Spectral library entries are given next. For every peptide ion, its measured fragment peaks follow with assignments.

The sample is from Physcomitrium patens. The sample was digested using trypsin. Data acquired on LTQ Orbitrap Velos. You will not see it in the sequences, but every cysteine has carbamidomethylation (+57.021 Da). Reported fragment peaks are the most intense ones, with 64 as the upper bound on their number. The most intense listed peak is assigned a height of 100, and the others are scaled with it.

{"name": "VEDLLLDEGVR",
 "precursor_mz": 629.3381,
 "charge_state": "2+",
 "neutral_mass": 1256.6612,
 "msms": {"211.11": [3, "b2-H2O"], "217.08": 2, "229.12": [3, "b2"], "232.14": 4, "326.13": [12, "b3-H2O"], "331.21": [6, "y3"], "344.14": [16, "b3"], "372.18": 2, "372.74": 1, "404.01": 1, "429.23": [6, "a4"], "430.27": 6, "439.21": [2, "b4-H2O"], "452.28": 1, "457.23": [18, "b4"], "471.89": 2, "475.29": 2, "543.34": 2, "545.34": 2, "552.29": [2, "b5-H2O"], "559.32": 17, "570.31": [11, "b5"], "579.08": 3, "586.86": 2, "587.36": 4, "670.36": [6, "y6-H2O"], "677.38": 3, "688.36": [81, "y6"], "699.35": 9, "717.85": 5, "721.89": 4, "744.95": 4, "783.17": 4, "783.42": 4, "801.44": [100, "y7"], "821.76": 5, "828.40": 25, "850.04": 8, "854.32": 5, "883.54": 5, "888.00": 4, "912.24": 11, "914.53": [26, "y8"], "919.92": 5, "927.46": [52, "b8"], "957.53": 6, "1015.28": 7, "1026.53": 32, "1029.56": [26, "y9"], "1126.71": 8, "1138.30": 14, "1153.25": 7, "1163.88": 6, "1174.67": 8, "1181.67": 9}}
How sure: very strong

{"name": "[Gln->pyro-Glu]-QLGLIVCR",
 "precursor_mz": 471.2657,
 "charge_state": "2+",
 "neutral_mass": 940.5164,
 "msms": {"175.12": [3, "y1"], "197.13": [1, "a2"], "225.12": [2, "b2"], "274.15": [1, "y4++"], "318.12": [4, "y2-NH3"], "335.15": [10, "y2"], "367.23": [12, "a4"], "395.23": [6, "b4"], "417.19": [2, "y3-NH3"], "434.22": [45, "y3"], "456.27": 1, "480.31": [1, "a5"], "508.31": [1, "b5"], "530.28": [1, "y4-NH3"], "547.30": [100, "y4"], "641.32": 3, "660.38": 6, "676.71": 1, "688.27": 1, "692.84": 2, "717.41": [19, "y6"], "734.32": 2, "757.44": 2}}
How sure: very strong

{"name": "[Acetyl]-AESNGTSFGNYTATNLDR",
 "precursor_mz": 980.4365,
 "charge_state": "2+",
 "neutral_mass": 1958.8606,
 "msms": {"175.12": [2, "y1"], "243.10": [1, "b2"], "290.15": [1, "y2"], "330.13": [2, "b3"], "368.23": 1, "403.23": [2, "y3"], "426.16": [2, "b4-H2O"], "501.19": [6, "b5"], "517.27": [4, "y4"], "585.37": 13, "618.32": [11, "y5"], "689.36": [12, "y6"], "790.40": [16, "y7"], "953.46": [17, "y8"], "1067.51": [14, "y9"], "1106.51": [16, "y10-H2O"], "1124.53": [100, "y10"], "1271.60": [49, "y11"], "1358.63": [58, "y12"]}}
How sure: very strong

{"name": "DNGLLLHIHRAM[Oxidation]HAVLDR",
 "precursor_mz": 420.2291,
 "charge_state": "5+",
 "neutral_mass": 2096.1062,
 "msms": {"170.12": 5, "175.12": [4, "y1"], "185.06": 2, "199.18": 2, "202.08": [1, "a2"], "223.16": [3, "internal LH-CO"], "230.08": [2, "b2"], "240.13": 2, "251.15": [5, "internal LH"], "290.15": [2, "y2"], "295.14": 6, "320.12": 2, "337.15": 4, "355.16": 2, "364.23": [5, "internal LLH"], "399.55": 1, "402.21": 31, "403.23": [19, "y3"], "409.24": 3, "409.49": 4, "502.30": [21, "y4"], "573.33": [11, "y5"], "871.44": 4, "899.43": 4, "970.48": 3, "984.53": 5, "1012.53": 4, "1084.56": [4, "y9"], "1097.61": 9, "1125.61": 8, "1125.61": 3, "1157.63": [26, "y10-CH4SO"], "1221.62": [41, "y10"], "1270.71": [29, "y11-CH4SO"], "1270.71": 7, "1334.71": [54, "y11"], "1407.77": [61, "y12-CH4SO"], "1432.90": 14, "1454.74": [5, "y12-NH3"], "1471.77": [100, "y12"], "1520.85": [26, "y13-CH4SO"], "1545.98": 3, "1584.85": [44, "y13"], "1633.93": [17, "y14-CH4SO"], "1697.93": [46, "y14"], "1747.05": 9, "1973.12": 24}}
How sure: very strong